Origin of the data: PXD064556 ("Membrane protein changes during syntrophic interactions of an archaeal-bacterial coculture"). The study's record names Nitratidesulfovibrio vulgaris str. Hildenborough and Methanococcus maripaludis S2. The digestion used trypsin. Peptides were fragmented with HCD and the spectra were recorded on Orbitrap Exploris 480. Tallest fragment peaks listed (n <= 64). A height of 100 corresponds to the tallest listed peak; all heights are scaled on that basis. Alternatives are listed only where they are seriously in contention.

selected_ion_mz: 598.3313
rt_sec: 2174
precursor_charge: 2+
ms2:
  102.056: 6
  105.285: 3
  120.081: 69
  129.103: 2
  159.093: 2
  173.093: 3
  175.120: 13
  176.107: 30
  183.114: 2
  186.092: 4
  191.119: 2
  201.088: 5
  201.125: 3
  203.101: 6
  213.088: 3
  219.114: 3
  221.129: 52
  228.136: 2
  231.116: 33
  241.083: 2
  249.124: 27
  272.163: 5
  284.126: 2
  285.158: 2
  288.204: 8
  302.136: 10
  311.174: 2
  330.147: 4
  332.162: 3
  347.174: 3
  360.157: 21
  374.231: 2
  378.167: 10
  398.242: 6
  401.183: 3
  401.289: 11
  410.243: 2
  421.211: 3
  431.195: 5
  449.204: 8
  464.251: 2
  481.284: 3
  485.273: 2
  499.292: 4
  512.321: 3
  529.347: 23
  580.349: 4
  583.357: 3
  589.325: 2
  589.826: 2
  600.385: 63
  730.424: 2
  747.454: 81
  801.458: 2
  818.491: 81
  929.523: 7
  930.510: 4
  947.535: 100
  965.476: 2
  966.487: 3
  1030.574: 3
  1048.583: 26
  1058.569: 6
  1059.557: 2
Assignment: FTEAFAQLLR
Confidence in the match: 0.99
Modifications: none; Mass error: +7.0 ppm; Bonds covered: 9 of 9; Source protein: Toluene tolerance family protein (DVU_1243, Q72CP0); Protein positions: 96-105; Species: Nitratidesulfovibrio vulgaris; Residues whose order the peaks leave open: none
Assignments: [(102.056, "immonium E"), (120.081, "immonium F"), (173.093, "internal-EA-CO"), (175.120, "y1"), (191.119, "internal-AF-CO"), (201.088, "internal-EA"), (219.114, "internal-AF"), (221.129, "a2"), (231.116, "b2-H2O"), (249.124, "b2"), (284.126, "internal-TEA-H2O"), (288.204, "y2"), (302.136, "internal-TEA"), (347.174, "internal-FAQ"), (360.157, "b3-H2O"), (374.231, "y6^2"), (378.167, "b3"), (401.289, "y3"), (421.211, "a4"), (431.195, "b4-H2O"), (449.204, "b4"), (512.321, "y4-NH3"), (529.347, "y4"), (583.357, "y5-NH3"), (589.325, "precursor-H2O^2"), (589.826, "precursor-H2O^2+i"), (600.385, "y5"), (730.424, "y6-NH3"), (747.454, "y6"), (801.458, "y7-NH3"), (818.491, "y7"), (929.523, "y8-H2O"), (930.510, "y8-NH3"), (947.535, "y8"), (1030.574, "y9-H2O"), (1048.583, "y9")]